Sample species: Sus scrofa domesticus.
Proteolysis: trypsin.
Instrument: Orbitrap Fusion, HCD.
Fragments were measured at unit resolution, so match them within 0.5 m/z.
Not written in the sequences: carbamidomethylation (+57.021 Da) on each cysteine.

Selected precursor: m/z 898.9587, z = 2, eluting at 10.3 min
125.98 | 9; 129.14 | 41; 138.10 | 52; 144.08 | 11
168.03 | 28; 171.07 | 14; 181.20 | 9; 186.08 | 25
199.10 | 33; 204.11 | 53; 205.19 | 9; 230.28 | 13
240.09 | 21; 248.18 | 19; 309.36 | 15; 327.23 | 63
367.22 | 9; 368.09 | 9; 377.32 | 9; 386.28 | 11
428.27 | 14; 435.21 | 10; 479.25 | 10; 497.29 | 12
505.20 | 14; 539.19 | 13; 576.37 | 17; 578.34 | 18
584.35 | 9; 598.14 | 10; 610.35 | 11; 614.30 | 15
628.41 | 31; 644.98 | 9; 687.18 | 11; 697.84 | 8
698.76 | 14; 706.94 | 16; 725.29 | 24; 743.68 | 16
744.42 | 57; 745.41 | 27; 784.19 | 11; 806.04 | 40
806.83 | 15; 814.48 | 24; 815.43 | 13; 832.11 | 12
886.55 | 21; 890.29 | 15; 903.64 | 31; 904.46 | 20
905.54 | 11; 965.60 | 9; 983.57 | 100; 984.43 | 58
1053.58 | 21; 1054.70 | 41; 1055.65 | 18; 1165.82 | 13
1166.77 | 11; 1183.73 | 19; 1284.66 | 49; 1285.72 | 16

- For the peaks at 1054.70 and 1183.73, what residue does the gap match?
  The residue mass of glutamate (E) is 129.04, which matches the gap of 129.03.

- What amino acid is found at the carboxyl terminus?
  That is lysine (K).

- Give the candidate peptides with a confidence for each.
  1) GEPTKTEAPAAPAAQETK | secure

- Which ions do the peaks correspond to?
  129.14: y1-H2O | 248.18: y2 | 367.22: b4-H2O | 377.32: y3 | 505.20: y4 | 576.37: y5 | 614.30: b6 | 706.94: y14++ | 744.42: y7 | 745.41: y7 iso1 | 806.04: y16++ | 814.48: b8 | 886.55: y9 | 890.29: prec-H2O++ | 965.60: y10-H2O or b10-NH3 | 983.57: y10 | 984.43: y10 iso1 | 1053.58: b11 | 1054.70: y11 | 1055.65: y11 iso1 | 1183.73: y12 | 1284.66: y13 | 1285.72: y13 iso1

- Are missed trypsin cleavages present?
  n = 1; after K5.

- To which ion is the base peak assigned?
  Ion: y10. m/z: 983.57. Corresponds to the last 10 residues (PAAPAAQETK), charge 1+.

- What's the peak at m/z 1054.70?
  Assignment for m/z 1054.70: y11, i.e. the last 11 residues (APAAPAAQETK), charge 1+.